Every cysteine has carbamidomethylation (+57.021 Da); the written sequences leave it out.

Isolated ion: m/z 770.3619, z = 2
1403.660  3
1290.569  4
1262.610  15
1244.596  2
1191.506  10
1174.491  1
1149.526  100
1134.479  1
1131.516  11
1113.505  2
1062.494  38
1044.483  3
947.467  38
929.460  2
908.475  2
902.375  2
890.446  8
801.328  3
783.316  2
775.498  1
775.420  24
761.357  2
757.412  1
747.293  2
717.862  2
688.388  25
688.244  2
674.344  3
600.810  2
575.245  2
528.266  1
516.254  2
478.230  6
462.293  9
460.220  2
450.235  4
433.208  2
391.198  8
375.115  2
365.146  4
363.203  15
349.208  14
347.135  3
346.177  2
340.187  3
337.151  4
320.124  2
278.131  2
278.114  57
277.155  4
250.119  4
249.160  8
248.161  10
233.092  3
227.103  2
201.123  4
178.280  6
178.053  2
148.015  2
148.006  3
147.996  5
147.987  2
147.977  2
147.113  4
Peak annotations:
mz,ion
1149.526,y11
278.114,b3
1062.494,y10
947.467,y9
688.388,y6
775.420,y7
363.203,a4
1262.610,y12
349.208,y3
1131.516,y11-H2O
248.161,y2
1191.506,b12
462.293,y4
890.446,y8
391.198,b4
249.160,internal YL-CO
478.230,b5
277.155,internal YL
250.119,a3
147.113,y1
450.235,a5
201.123,internal LS
1044.483,y10-H2O
340.187,internal PEL
929.460,y9-H2O
761.357,parent-H2O^2
227.103,internal PE
575.245,b6-H2O
1244.596,y12-H2O
747.293,b8-H2O
375.115,internal SDGD
460.220,b5-H2O
757.412,y7-H2O
Peptide: GGYLSDGDSPELTTK, probability 99%
PTMs: none
Chemical formula: C65H102N16O27
Calculated mass: 1538.7100 Da
Mass error: -0.5 ppm
Intensity explained: 85%
Cleavages seen: 11 of 14
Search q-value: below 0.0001
Protein match: Rho GTPase-activating protein SYDE2 (SYDE2, Q5VT97)
Residues: 618-632
Observed mass: 1538.709 Da

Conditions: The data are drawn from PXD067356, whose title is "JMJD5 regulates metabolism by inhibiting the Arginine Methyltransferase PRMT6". Species in the dataset: Homo sapiens and Mus musculus. Sample conditions: genotype: JMJD5 wild type. Peptides were generated by digestion with trypsin. Setup: Orbitrap Fusion Lumos, HCD.